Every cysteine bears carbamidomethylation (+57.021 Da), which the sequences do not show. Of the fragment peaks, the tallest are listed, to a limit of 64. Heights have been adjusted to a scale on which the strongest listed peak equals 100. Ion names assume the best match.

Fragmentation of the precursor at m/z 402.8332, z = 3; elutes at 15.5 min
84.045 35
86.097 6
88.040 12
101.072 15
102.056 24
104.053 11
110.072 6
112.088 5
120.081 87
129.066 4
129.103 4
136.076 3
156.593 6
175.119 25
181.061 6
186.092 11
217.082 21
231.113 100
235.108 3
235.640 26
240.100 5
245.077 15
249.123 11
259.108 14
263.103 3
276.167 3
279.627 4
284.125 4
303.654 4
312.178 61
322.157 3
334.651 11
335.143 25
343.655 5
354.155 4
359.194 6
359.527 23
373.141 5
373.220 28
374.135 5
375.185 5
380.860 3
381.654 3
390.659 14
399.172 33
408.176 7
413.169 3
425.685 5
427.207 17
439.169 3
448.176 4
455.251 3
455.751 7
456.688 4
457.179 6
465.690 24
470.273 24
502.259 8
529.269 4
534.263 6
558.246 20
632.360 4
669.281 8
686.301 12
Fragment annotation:
- E-H2O immonium, 84.05
- D immonium, 88.04
- Q immonium, 101.07
- a1, 102.06
- M immonium, 104.05
- H immonium, 110.07
- R-NH3 immonium, 112.09
- F immonium, 120.08
- y2++, 156.59
- y1, 175.12
- internal-DE-CO, 217.08
- internal-FD-CO, 235.11
- internal-DE, 245.08
- a2, 249.12
- b2-H2O, 259.11
- internal-FD, 263.10
- y4++, 279.63
- y2, 312.18
- y5-H2O++, 334.65
- y5-NH3++, 335.14
- y5++, 343.66
- internal-DEQ, 373.14
- b3-H2O, 374.14
- y6-H2O++, 399.17
- y6++, 408.18
- y3, 427.21
- y7-H2O++, 456.69
- y7-NH3++, 457.18
- y7++, 465.69
- y4, 558.25
- y5-NH3, 669.28
- y5, 686.30
Best candidate: EFDEQMDHR (firm)
PTMs: none
Theoretical neutral mass: 1205.4771 Da
Precursor mass error: +0.5 ppm
Matched intensity: 62%
Bonds covered: 7 of 8
Protein match: 3,4-dihydroxyphenylacetate 2,3-dioxygenase (hpaD, A0A6L9JIJ2)
Residues: 203-211
Taxon: Photorhabdus laumondii
Order taken from the database: E1-F2

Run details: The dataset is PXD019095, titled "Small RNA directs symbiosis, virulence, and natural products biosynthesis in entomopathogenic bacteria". The sample derives from Photorhabdus laumondii. Proteolysis was carried out with trypsin. Source instrument: Q Exactive.